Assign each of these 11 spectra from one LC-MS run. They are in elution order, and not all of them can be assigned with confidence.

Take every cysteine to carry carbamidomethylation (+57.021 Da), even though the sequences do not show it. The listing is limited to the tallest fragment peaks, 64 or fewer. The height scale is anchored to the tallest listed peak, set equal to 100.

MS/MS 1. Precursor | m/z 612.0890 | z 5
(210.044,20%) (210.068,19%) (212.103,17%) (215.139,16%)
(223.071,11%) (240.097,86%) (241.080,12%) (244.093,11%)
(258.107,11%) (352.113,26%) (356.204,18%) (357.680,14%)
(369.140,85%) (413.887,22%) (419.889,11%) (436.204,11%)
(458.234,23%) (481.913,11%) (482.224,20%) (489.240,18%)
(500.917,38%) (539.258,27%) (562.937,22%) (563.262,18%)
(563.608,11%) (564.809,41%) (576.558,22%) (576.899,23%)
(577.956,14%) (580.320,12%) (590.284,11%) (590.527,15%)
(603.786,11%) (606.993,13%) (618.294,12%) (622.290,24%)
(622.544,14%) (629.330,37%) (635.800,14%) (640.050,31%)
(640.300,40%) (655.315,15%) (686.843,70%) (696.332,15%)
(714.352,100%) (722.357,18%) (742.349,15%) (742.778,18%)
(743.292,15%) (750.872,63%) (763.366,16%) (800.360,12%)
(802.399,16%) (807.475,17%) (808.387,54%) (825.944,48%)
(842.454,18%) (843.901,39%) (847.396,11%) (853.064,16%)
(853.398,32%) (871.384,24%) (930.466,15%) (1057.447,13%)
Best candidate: EQELAQRPSDSEADGADEGTKKPQGAGER
Confidence: very likely
Calculated mass: 3055.4079 Da; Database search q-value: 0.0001; Order not fixed by the main ion series: E1-Q2, E3-L4, A5-E12, G19-K21, P23-Q24, G25-R29
Annotated peaks:
ion	m/z
b2-H2O	240.097
b2-NH3	241.080
internal ADG	244.093
b2	258.107
internal AQR	356.204
y7^2	357.680
b3-H2O	369.140
y12^3	419.889
y13^3	458.234
y14^3	481.913
b4-H2O	482.224
y5	489.240
y15^3	500.917
y16^3	539.258
y17^3	562.937
y11^2	564.809
y12^2	629.330
y13^2	686.843
y7-H2O	696.332
y7	714.352
y14^2	722.357
y15^2	750.872
y16^2	808.387
y8	842.454
y17^2	843.901
y25^3	853.064
y25^3 isotope	853.398

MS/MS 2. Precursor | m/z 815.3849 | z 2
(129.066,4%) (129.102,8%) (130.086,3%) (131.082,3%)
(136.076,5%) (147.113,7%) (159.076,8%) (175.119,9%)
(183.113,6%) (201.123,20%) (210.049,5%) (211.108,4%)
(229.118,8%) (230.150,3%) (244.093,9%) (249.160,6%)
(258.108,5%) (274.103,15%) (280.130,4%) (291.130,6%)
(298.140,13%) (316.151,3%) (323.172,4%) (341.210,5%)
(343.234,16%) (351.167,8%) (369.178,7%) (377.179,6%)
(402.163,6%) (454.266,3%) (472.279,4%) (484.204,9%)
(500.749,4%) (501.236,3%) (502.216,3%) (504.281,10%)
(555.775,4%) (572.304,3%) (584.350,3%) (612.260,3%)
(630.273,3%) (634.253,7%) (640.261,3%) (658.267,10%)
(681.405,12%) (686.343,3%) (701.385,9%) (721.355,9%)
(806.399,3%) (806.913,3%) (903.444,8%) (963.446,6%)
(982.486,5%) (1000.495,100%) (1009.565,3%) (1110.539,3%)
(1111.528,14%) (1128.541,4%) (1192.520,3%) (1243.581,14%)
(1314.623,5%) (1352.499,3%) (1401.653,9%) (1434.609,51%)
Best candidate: EVSADQPSDTQEPVK
Confidence: near certain
Calculated mass: 1628.7530 Da; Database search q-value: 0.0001; Order not fixed by the main ion series: E1-V2, S8-D9, T10-Q11, P13-V14
Annotated peaks:
ion	m/z
y1-H2O	129.102
y1-NH3	130.086
internal SA-CO	131.082
y1	147.113
internal SA	159.076
a2	201.123
b2-H2O	211.108
b2	229.118
internal DQ	244.093
internal QE	258.108
internal SAD	274.103
b3-H2O	298.140
b3	316.151
y3	343.234
b4-H2O	369.178
internal SADQ	402.163
y4-H2O	454.266
y4	472.279
b5-H2O	484.204
y9^2	500.749
b5	502.216
y10-H2O^2	555.775
b6-H2O	612.260
b6	630.273
internal PSDTQE	658.267
y6	701.385
y8	903.444
y9-H2O	982.486
y9	1000.495
y10-H2O	1110.539
y10-NH3	1111.528
y10	1128.541
y11	1243.581
y12	1314.623
y13	1401.653

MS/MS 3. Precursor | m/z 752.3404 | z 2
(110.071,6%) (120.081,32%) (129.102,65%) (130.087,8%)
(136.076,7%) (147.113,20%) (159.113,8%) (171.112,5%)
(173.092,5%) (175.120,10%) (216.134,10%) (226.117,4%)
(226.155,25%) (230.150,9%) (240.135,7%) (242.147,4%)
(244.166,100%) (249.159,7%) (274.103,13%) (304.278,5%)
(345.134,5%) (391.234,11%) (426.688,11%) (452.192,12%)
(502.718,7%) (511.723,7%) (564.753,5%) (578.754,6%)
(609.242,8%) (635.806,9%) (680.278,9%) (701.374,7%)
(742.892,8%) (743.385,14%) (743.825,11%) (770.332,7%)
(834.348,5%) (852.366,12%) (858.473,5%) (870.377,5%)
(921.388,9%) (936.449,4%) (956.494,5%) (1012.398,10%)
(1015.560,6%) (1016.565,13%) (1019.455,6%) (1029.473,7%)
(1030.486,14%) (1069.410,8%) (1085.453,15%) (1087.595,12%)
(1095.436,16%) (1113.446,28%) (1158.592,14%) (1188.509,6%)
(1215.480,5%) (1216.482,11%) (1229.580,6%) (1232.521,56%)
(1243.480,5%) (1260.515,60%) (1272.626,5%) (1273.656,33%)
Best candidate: RCYEAATCTFPK
Confidence: near certain
Calculated mass: 1502.6646 Da; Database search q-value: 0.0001; Order not fixed by the main ion series: R1-E4, A6-T7
Annotated peaks:
ion	m/z
imm F	120.081
y1-H2O	129.102
y1-NH3	130.087
imm Y	136.076
y1	147.113
internal AT	173.092
y2-H2O	226.155
y2	244.166
y3	391.234
b7^2	426.688
b4	609.242
b5	680.278
precursor-NH3^2	743.825
b7	852.366
b8	1012.398
a9	1085.453
b9-H2O	1095.436
b9	1113.446
a10	1232.521
b10-NH3	1243.480
b10	1260.515

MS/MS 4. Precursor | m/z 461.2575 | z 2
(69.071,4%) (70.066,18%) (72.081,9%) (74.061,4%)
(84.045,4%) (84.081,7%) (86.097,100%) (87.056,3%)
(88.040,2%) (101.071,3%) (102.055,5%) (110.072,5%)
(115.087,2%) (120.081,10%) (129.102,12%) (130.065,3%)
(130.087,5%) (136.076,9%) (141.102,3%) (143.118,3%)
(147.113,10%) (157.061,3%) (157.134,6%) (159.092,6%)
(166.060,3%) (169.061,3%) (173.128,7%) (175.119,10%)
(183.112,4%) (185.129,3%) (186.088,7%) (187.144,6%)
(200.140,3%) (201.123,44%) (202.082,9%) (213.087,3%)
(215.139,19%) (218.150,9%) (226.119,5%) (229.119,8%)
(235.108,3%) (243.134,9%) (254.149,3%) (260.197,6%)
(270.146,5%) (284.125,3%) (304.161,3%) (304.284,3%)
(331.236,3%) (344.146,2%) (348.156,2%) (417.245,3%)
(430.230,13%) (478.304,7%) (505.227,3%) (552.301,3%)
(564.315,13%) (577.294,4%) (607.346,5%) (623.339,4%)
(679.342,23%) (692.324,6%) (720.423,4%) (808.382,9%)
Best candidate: SNLEFALK
Confidence: near certain
Calculated mass: 920.4967 Da; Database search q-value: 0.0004; Order not fixed by the main ion series: S1-N2
Annotated peaks:
ion	m/z
imm E-H2O	84.045
imm K-NH3	84.081
imm L/I	86.097
imm N	87.056
imm E	102.055
imm F	120.081
y1-H2O	129.102
y1-NH3	130.087
y1	147.113
b2	202.082
y2	260.197
y3	331.236
internal EFA	348.156
y4	478.304
y5	607.346
y6	720.423
Further peaks fit a co-eluting peptide: IEDFLER (2+, m/z 461.24): y1 175.119, b2 243.134, y2 304.161, y3 417.245, b4 505.227, y4 564.315, y5 679.342, y6 808.382

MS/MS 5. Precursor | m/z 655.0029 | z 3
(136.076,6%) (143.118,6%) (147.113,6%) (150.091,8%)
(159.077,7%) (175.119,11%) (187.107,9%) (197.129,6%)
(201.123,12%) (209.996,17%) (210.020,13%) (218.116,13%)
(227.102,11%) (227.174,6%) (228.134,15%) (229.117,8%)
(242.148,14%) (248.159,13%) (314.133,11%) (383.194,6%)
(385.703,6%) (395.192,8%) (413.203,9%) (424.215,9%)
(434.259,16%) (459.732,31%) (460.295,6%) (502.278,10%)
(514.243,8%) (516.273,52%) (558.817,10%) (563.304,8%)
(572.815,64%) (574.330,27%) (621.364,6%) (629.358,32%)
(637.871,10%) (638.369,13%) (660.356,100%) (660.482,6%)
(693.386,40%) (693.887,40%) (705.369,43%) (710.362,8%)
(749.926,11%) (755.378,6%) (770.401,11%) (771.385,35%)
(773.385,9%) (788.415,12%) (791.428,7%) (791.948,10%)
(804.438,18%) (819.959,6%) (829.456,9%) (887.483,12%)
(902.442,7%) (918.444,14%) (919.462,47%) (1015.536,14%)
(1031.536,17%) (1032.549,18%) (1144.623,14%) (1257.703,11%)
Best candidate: EMIQTGISAIDVMNSVVR
Confidence: very likely
Calculated mass: 1961.9914 Da; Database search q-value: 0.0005; Order not fixed by the main ion series: E1-I7, S8-A9, N14-V17
Annotated peaks:
ion	m/z
y1	175.119
y5	574.330
y6	705.369
b7-H2O	755.378
b7	773.385
y7	804.438
y8-NH3	902.442
y8	919.462
y9	1032.549
Further peaks fit a co-eluting peptide: VSSHWLHALLLQLTGAVQPESVTK (4+, m/z 654.36): y1 147.113, b2 187.107, y2 248.159, y4 434.259, y5 563.304, y6 660.356, b6 710.362, y7 788.415, y8 887.483, y10 1015.536, b9 1031.536, b10 1144.623, b11 1257.703

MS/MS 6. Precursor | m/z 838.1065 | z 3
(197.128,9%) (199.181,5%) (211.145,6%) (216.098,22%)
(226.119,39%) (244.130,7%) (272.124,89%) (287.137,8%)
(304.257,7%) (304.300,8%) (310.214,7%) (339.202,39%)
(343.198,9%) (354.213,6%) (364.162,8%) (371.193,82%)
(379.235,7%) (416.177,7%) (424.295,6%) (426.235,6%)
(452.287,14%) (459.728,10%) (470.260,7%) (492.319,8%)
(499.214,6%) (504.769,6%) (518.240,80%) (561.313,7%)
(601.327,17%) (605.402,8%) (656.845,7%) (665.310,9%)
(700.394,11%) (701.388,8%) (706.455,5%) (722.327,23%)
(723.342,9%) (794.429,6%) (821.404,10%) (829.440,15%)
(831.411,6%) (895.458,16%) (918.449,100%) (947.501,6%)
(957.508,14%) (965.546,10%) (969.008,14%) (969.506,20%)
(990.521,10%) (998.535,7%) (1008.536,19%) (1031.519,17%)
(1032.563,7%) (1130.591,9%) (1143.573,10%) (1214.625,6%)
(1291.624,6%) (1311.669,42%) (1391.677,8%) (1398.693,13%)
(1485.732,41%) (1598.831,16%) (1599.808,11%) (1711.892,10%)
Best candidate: SQAETPPLALITCVLPVGFPGCGK
Confidence: near certain
Calculated mass: 2511.2866 Da; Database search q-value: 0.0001; Order not fixed by the main ion series: S1-Q2, P6-A9, T12-C13, P20-G21, C22-K24
Annotated peaks:
ion	m/z
b2	216.098
b3	287.137
internal VLP	310.214
y3	364.162
internal PPLA	379.235
b4	416.177
y9^2	459.728
internal PPLAL	492.319
b5-H2O	499.214
y5	518.240
internal PPLALI	605.402
y6	665.310
y7	722.327
y8	821.404
b9	895.458
y9	918.449
b10-H2O	990.521
y19^2	998.535
b10	1008.536
y10	1031.519
y11	1130.591
y13	1391.677
y15-H2O	1599.808

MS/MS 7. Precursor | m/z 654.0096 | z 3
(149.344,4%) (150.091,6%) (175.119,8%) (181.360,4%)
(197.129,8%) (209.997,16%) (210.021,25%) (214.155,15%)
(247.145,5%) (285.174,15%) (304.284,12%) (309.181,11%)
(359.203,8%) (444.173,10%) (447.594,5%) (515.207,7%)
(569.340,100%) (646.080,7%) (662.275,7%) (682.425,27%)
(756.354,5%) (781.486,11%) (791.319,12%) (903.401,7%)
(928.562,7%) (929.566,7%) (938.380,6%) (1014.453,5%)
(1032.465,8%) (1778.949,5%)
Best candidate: QIPWCAFEFVIPLSPR
Confidence: near certain
Calculated mass: 1959.0077 Da; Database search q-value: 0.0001; Order not fixed by the main ion series: Q1-A6, F7-E8, P12-L13, S14-P15
Annotated peaks:
ion	m/z
y1	175.119
a2	214.155
internal FV	247.145
y5^2	285.174
y3	359.203
internal PWC	444.173
internal PWCA	515.207
y5	569.340
internal PWCAF	662.275
y6	682.425
b6	756.354
y7	781.486
internal PWCAFE	791.319
y8	928.562
y8 isotope	929.566
b8-H2O	1014.453
b8	1032.465

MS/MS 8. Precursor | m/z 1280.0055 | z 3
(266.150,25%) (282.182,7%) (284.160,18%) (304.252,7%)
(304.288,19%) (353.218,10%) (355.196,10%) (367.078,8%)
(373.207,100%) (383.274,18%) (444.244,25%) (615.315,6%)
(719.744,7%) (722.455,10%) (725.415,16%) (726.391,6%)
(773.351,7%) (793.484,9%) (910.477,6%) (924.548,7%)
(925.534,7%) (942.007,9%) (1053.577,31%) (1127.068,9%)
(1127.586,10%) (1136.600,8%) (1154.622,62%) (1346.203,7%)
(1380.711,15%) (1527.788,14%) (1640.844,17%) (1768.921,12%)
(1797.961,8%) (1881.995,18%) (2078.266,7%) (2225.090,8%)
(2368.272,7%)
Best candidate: RLLPLEAMETPEFLQLQNEISSSLSTGQPIAAPSVA
Confidence: very likely
Calculated mass: 3836.9870 Da; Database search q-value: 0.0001; Order not fixed by the main ion series: R1-L3, P4-E6, P11-E12, Q17-E19, I20-T26, G27-Q28, P29-A31, P33-A36
Annotated peaks:
ion	m/z
internal PSV-H2O	266.150
internal PIA	282.182
internal PSV	284.160
b6-NH3^2	353.218
y4-H2O	355.196
y4	373.207
b3	383.274
y5	444.244
internal PEFLQ	615.315
b6	722.455
y8	725.415
b7	793.484
y10	910.477
b8	924.548
b9	1053.577
b19^2	1127.068
b10-H2O	1136.600
b10	1154.622
b12	1380.711
b13	1527.788
b14	1640.844
b15	1768.921
b16	1881.995

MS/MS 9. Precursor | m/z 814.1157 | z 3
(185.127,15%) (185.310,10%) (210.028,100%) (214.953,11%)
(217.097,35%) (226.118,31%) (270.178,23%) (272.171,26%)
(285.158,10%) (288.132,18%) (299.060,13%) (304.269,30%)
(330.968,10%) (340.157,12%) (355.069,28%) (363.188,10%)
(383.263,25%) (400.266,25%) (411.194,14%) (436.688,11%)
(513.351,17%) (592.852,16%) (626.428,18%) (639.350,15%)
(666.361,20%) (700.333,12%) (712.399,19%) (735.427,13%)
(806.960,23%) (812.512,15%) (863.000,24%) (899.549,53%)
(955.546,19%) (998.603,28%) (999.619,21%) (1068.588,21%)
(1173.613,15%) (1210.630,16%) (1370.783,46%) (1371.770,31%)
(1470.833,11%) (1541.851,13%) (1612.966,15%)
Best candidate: FSAPQNALAAVGESVVSWLLKPR
Confidence: near certain
Calculated mass: 2439.3274 Da; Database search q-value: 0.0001; Order not fixed by the main ion series: F1-A3, P4-Q5, N6-A7, L8-A10, G12-E13, S14-V15, P22-R23
Annotated peaks:
ion	m/z
b2-H2O	217.097
y2	272.171
b3-H2O	288.132
y3	400.266
y4	513.351
y10^2	592.852
y5	626.428
y20^3	712.399
y13^2	735.427
y6	812.512
y16^2	863.000
y7	899.549
y18^2	955.546
y8	998.603
y12	1370.783

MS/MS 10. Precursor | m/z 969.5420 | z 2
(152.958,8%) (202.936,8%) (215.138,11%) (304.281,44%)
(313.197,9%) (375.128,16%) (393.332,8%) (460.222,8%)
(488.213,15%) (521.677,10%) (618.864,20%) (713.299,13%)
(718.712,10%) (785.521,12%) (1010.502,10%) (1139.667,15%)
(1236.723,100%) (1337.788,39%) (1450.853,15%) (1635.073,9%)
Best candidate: DMAGLLTPPAADLLISALR
Confidence: very likely
Calculated mass: 1937.0656 Da; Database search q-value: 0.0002; Order not fixed by the main ion series: D1-G4, L6-T7, P9-D12, L13-R19
Annotated peaks:
ion	m/z
internal LT	215.138
b4	375.128
a5	460.222
b5	488.213
y12^2	618.864
y7	785.521
y11	1139.667
y12	1236.723
y14	1450.853

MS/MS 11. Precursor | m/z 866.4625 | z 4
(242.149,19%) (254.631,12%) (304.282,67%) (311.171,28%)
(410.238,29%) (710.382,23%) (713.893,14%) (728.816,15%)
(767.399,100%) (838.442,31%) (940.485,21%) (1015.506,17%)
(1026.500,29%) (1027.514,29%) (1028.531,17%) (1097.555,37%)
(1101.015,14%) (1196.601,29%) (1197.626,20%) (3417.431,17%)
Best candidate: IQSVPLVIGQFMELINANEGIVASTAGSSYVVR
Confidence: toss-up
Annotated peaks:
ion	m/z
b2	242.149
b3-H2O	311.171
b4-H2O	410.238
y6	710.382
y7	767.399
y8	838.442
y11	1097.555

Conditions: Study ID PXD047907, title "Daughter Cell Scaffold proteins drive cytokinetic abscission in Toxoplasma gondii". The sample under study is from Toxoplasma gondii GT1. Tachyzoite lysates immunoprecipitated with anti-HA (Protein A beads); inputs urea/trypsin digested, IPs digested with iST kit (Trypsin/LysC); nanoLC C18 90 min gradient on Q Exactive HF, DDA top20 HCD. The sample: material: tachyzoites. The protein sample was treated with trypsin for digestion.